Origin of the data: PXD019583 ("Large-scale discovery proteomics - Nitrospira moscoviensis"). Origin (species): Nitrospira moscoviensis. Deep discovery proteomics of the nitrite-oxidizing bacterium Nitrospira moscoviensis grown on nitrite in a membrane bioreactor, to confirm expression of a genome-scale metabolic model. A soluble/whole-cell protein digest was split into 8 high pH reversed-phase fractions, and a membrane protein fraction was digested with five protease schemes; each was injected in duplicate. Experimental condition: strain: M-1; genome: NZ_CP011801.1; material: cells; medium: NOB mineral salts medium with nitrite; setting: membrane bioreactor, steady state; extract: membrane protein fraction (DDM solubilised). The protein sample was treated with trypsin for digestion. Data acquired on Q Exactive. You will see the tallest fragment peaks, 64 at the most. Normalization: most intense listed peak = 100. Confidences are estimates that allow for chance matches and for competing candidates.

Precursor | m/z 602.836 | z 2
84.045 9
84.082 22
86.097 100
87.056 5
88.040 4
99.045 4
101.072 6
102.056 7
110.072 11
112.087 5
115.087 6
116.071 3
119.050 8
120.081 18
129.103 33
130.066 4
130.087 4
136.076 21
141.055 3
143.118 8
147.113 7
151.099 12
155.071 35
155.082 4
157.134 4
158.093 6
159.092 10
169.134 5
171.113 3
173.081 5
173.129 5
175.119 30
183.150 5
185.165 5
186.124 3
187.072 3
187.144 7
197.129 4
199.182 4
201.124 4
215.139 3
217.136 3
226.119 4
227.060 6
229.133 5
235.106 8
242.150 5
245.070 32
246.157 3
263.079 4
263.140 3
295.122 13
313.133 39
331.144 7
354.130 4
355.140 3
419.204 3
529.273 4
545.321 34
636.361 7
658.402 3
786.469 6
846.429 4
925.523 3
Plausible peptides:
  DFRQLWIAR - 99%
Elemental formula: C56H85N17O13
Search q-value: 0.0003
Species: Nitrospira moscoviensis
Measured neutral mass: 1203.657 Da
Explained peaks:
84.045 9 immonium Q-NH3
84.082 22 ?
86.097 100 immonium L/I
87.056 5 ?
88.040 4 a_1
99.045 4 ?
101.072 6 immonium Q
102.056 7 ?
110.072 11 ?
112.087 5 immonium R-NH3
115.087 6 ?
116.071 3 ?
119.050 8 ?
120.081 18 immonium F
129.103 33 ?
130.066 4 ?
130.087 4 ?
136.076 21 ?
141.055 3 ?
143.118 8 ?
147.113 7 ?
151.099 12 ?
155.071 35 ?
155.082 4 ?
157.134 4 ?
158.093 6 y_1-NH3
159.092 10 immonium W
169.134 5 ?
171.113 3 ?
173.081 5 ?
173.129 5 ?
175.119 30 y_1
183.150 5 ?
185.165 5 ?
186.124 3 ?
187.072 3 ?
187.144 7 ?
197.129 4 ?
199.182 4 ?
201.124 4 ?
215.139 3 ?
217.136 3 ?
226.119 4 ?
227.060 6 ?
229.133 5 y_2-NH3
235.106 8 a_2
242.150 5 ?
245.070 32 ?
246.157 3 y_2
263.079 4 ?
263.140 3 ?
295.122 13 ?
313.133 39 ?
331.144 7 ?
354.130 4 ?
355.140 3 ?
419.204 3 b_3
529.273 4 ?
545.321 34 y_4
636.361 7 ?
658.402 3 y_5
786.469 6 y_6
846.429 4 b_6
925.523 3 ?